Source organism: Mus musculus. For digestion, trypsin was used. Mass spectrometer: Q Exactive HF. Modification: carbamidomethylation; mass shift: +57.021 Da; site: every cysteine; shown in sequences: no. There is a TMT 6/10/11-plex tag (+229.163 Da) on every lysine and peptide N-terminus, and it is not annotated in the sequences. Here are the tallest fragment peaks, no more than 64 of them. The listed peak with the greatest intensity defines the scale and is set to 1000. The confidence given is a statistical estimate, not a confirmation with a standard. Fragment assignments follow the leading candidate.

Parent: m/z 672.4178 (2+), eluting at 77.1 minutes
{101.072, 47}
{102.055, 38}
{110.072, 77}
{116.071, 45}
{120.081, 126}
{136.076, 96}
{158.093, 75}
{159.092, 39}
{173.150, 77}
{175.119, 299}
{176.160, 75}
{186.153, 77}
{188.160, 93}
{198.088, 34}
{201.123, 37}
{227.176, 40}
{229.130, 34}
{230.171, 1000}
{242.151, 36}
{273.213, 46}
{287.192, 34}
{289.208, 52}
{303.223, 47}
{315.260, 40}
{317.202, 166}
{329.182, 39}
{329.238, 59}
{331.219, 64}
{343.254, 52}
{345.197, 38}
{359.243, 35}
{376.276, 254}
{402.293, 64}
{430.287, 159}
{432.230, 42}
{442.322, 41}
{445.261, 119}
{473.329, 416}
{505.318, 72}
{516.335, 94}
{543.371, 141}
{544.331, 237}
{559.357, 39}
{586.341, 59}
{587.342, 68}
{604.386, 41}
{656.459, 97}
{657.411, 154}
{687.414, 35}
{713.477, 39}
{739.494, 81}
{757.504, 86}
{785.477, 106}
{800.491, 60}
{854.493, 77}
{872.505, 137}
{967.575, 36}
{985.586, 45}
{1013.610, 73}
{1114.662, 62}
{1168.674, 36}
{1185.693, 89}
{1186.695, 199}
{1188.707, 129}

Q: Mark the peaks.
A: 175.119 -> y1 +R, 359.243 -> y3 +LA, 559.357 -> y5 +SL, 687.414 -> y6 +Q, 800.491 -> y7 +I, 1013.610 -> y9 +NV, 331.219 -> b1 +T, 445.261 -> b2 +N, 544.331 -> b3 +V, 657.411 -> b4 +I, 785.477 -> b5 +Q, 872.505 -> b6 +S, 985.586 -> b7 +L, 158.093 -> y1-NH3, 229.130 -> y2-NH3, 854.493 -> b6-H2O, 967.575 -> b7-H2O, 303.223 -> a1, 516.335 -> a3, 329.182 -> int. IQS, 101.072 -> imm(Q), 230.171 -> cleaved tag

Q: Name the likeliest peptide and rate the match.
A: TNVIQSLLAR
Certainty: confident